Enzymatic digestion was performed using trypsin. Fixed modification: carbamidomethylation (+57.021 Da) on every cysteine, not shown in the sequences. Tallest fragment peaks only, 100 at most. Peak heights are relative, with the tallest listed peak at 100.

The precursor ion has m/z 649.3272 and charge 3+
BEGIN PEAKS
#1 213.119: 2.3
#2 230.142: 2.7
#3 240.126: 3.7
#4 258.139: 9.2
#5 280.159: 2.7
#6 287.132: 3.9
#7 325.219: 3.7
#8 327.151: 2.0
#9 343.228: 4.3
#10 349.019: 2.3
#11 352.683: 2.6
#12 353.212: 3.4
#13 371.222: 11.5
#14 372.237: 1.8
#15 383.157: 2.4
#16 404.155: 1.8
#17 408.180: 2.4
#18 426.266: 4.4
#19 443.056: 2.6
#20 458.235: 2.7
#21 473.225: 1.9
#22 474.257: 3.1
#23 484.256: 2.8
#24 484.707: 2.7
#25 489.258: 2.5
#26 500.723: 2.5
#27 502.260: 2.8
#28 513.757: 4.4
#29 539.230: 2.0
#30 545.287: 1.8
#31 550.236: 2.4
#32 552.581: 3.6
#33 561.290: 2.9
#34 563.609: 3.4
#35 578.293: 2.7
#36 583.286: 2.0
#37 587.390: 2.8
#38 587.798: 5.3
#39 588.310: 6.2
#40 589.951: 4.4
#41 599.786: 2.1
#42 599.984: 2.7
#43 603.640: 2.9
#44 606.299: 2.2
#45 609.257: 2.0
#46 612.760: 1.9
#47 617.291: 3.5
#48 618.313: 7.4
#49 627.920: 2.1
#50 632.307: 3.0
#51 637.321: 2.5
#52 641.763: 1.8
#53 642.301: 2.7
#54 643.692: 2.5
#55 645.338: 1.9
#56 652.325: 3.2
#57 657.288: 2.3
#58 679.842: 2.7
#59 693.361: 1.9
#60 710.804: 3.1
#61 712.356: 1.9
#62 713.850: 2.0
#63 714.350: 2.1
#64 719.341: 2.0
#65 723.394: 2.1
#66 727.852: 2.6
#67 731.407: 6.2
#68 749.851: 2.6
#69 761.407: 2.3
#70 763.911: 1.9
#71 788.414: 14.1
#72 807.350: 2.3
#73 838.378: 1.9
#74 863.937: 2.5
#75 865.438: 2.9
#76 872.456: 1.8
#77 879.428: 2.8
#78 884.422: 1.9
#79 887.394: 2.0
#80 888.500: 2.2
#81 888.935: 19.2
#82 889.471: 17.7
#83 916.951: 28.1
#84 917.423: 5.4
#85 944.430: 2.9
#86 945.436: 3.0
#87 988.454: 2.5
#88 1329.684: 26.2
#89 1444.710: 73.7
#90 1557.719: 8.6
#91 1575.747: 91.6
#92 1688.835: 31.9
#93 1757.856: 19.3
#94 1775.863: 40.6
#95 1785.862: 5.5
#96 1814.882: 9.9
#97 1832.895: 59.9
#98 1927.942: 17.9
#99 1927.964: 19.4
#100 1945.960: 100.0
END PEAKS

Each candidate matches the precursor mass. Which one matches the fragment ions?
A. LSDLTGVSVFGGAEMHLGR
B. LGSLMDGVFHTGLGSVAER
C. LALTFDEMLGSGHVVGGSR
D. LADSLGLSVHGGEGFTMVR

Pick B, LGSLMDGVFHTGLGSVAER.

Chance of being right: 99%
Matched peaks: 1945.960 (prec) | 1575.747 (y15) | 1444.710 (y14) | 1832.895 (y18) | 1775.863 (y17) | 1688.835 (y16) | 916.951 (y18 2+) | 1329.684 (y13) | 1757.856 (y17-H2O) | 889.471 (y9) | 788.414 (y8) | 371.222 (b4) | 1814.882 (y18-H2O) | 258.139 (b3) | 1557.719 (y15-H2O) | 618.313 (y6) | 731.407 (y7) | 513.757 (y10 2+) | 287.132 (y2-NH3) | 617.291 (b6) | 353.212 (b4-H2O) | 474.257 (y4) | 561.290 (y5) | 484.256 (b5-H2O) | 502.260 (b5) | 879.428 (y17-H2O 2+) | 578.293 (y11-H2O 2+) | 727.852 (b15-H2O 2+) | 714.350 (y14-NH3 2+) | 713.850 (y14-H2O 2+) | 693.361 (b14 2+) | 872.456 (y9-NH3)